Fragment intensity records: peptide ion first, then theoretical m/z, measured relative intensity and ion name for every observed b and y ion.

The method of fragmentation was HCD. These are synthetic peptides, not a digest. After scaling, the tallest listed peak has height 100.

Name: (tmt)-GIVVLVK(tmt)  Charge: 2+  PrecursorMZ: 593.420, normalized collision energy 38
287.192; 45.00 b1
376.276; 100.00 y1
400.276; 83.98 b2
475.344; 52.98 y2
499.344; 89.01 b3
588.428; 70.02 y3
598.413; 91.99 b4
687.497; 50.98 y4
711.497; 62.01 b5
786.565; 41.99 y5
810.565; 30.00 b6
899.649; 7.00 y6

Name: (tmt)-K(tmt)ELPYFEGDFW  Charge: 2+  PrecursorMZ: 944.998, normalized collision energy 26
205.097; 3.00 y1
352.166; 6.00 y2
545.339; 6.00 b5++
587.428; 2.00 b1
618.873; 7.00 b6++
653.257; 2.00 y5
683.395; 23.00 b7++
711.905; 6.00 b8++
716.471; 5.00 b2
769.419; 100.00 b9++
800.325; 3.00 y6
842.953; 62.99 b10++
1060.441; 10.00 y8
1089.671; 7.00 b5
1173.525; 2.00 y9
1236.739; 6.00 b6
1365.782; 5.00 b7
1422.803; 3.00 b8
1537.830; 8.00 b9
1684.899; 1.00 b10

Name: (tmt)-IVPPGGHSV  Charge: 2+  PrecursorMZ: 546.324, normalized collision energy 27
205.118; 5.00 y2
342.177; 10.00 y3
343.254; 7.00 b1
399.199; 3.00 y4
442.323; 31.01 b2
444.269; 89.99 b7++
456.220; 1.00 y5
487.785; 100.00 b8++
539.375; 3.00 b3
553.273; 3.00 y6
650.326; 17.00 y7
693.450; 6.00 b5
750.471; 34.01 b6
887.530; 4.00 b7

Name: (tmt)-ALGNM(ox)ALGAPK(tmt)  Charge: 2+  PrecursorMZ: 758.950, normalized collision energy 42
301.207; 66.02 b1
376.276; 18.01 y1
414.291; 24.00 b2
471.313; 21.00 b3
473.328; 100.00 y2
544.366; 8.00 y3
585.356; 22.00 b4
601.387; 16.00 y4
714.471; 6.00 y5
732.391; 2.00 b5
785.508; 4.00 y6
803.428; 2.00 b6
973.534; 1.00 b8

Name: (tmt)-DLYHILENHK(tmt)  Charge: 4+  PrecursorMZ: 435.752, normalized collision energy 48
257.171; 11.00 y2++
314.192; 2.00 y3++
345.197; 100.00 b1
376.276; 43.99 y1
379.705; 7.00 b4++
458.281; 50.00 b2
513.335; 6.00 y2
621.345; 37.99 b3
627.378; 2.00 y3
758.403; 4.00 b4

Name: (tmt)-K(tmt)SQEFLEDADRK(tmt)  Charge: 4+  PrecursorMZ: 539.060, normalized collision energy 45
266.692; 60.99 y2++
294.218; 10.00 b1++
324.206; 3.00 y3++
337.734; 10.00 b2++
359.724; 100.00 y4++
376.276; 42.99 y1
401.763; 25.00 b3++
408.226; 1.00 y8+++
417.238; 21.00 y5++
466.284; 87.01 b4++
481.759; 3.00 y6++
532.377; 8.00 y2
538.301; 5.00 y7++
539.818; 68.99 b5++
593.321; 4.00 b11+++
596.361; 22.00 b6++
611.835; 9.00 y8++
647.404; 6.00 y3
660.882; 11.00 b7++
676.356; 8.00 y9++
718.395; 28.00 b8++
783.902; 6.00 y11++
811.427; 8.00 b10++
833.468; 3.00 y5
931.561; 3.00 b4
962.510; 3.00 y6